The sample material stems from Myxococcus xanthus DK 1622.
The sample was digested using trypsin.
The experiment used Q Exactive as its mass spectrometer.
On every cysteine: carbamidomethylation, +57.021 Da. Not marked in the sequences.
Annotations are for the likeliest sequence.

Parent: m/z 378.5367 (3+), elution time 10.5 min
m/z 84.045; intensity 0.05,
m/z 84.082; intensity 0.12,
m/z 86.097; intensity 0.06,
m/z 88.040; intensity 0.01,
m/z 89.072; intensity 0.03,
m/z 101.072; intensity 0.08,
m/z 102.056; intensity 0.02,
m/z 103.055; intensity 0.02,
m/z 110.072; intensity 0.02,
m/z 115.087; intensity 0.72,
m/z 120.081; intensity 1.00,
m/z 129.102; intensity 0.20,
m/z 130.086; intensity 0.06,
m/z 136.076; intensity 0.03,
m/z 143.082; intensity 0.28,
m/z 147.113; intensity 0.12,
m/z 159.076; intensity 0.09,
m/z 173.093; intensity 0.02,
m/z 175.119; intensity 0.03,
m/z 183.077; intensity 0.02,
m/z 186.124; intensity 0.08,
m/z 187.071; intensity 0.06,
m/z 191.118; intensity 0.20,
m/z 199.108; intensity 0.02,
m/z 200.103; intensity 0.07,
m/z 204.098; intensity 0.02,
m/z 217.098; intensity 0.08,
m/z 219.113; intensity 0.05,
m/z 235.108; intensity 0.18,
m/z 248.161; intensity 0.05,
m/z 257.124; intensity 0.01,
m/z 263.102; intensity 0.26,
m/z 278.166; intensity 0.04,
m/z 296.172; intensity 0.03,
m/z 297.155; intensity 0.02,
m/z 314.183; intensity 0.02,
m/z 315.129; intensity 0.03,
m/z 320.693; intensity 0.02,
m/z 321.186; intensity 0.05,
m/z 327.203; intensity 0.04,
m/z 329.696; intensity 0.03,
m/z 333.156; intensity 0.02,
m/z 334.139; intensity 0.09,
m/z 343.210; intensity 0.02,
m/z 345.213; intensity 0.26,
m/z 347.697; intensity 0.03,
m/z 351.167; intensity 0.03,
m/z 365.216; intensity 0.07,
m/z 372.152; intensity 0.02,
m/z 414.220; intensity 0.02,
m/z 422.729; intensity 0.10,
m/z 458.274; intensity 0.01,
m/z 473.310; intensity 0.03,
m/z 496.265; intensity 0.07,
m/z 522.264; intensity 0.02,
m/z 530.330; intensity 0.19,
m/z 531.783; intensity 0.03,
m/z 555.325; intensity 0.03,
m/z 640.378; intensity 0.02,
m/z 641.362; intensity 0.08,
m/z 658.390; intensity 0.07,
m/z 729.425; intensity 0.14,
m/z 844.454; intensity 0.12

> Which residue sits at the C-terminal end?
K, lysine.

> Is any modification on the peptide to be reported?
No, none.

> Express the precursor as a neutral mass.
1132.588 Da, from (m/z − 1.00728) × 3.

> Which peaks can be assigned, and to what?
147.113 is y1+ +K | 248.161 is y2+ +T | 345.213 is y3+ +P | 473.310 is y4+ +K | 530.330 is y5+ +G | 658.390 is y6+ +Q | 329.696 is y6++ | 729.425 is y7+ +A | 365.216 is y7++ | 844.454 is y8+ +D | 422.729 is y8++ | 496.265 is y9++ +F | 531.783 is y10++ +A | 143.082 is b2+ +AA | 129.102 is y1-H2O+ | 130.086 is y1-NH3+ | 327.203 is y3-H2O+ | 640.378 is y6-H2O+ | 641.362 is y6-NH3+ | 320.693 is y6-H2O++ | 321.186 is y6-NH3++ | 414.220 is y8-NH3++ | 115.087 is a2+ | 159.076 is int. DA-CO | 186.124 is int. GK | 187.071 is int. DA | 191.118 is int. AF-CO | 199.108 is int. PT | 200.103 is int. AQ | 219.113 is int. AF | 235.108 is int. FD-CO | 257.124 is int. AQG | 263.102 is int. FD | 314.183 is int. QGK | 315.129 is int. DAQ | 334.139 is int. AFD | 372.152 is int. DAQG | 84.045 is Q-NH3 immonium | 84.082 is K-NH3 immonium | 88.040 is D immonium | 101.072 is Q immonium | 120.081 is F immonium

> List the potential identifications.
AAFDAQGKPTK - 0.99